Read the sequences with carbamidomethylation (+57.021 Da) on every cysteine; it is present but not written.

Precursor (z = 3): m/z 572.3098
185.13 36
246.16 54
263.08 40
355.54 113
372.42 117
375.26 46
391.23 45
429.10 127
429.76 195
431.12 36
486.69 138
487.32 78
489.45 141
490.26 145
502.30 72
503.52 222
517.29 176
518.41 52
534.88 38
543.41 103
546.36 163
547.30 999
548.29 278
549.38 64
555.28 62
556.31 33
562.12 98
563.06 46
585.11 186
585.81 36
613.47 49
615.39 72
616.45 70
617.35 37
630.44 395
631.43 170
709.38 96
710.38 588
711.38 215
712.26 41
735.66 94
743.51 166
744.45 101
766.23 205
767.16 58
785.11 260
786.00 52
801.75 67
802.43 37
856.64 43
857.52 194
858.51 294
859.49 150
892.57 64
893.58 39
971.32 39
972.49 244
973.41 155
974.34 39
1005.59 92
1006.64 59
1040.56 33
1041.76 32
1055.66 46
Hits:
1. KIAGFLLDFYGN[+0.9840]EVK, 0.98
Molecular formula: C82H123N17O23 | Mass error: +5.7 ppm | Share of listed intensity explained: 71% | Measured neutral mass: 1713.908 Da | Residues the ladder does not order: K1-F5, V14-K15
Fragment annotation:
y2: 246.16
b7^2: 372.42
y3: 375.26
y7^2: 429.10
y8^2: 486.69
y4: 490.26
b9^2: 503.52
b5: 517.29
b5 M+1: 518.41
y9^2: 543.41
y5: 547.30
y5 M+1: 548.29
b10^2: 585.11
b6: 630.44
b6 M+1: 631.43
y6: 710.38
y6 M+1: 711.38
b13^2: 735.66
b7: 743.51
b7 M+1: 744.45
b14^2 or y14-18^2: 785.11
y7: 857.52
b8: 858.51
b8 M+1: 859.49
y8: 972.49
y8 M+1: 973.41
b9: 1005.59
b9 M+1: 1006.64

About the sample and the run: The sample was obtained from Cutibacterium granulosum DSM 20700. The proteins underwent trypsin digestion. Acquisition details: instrument Orbitrap Fusion Lumos, fragmentation CID. Fragment tolerance: 0.5 m/z.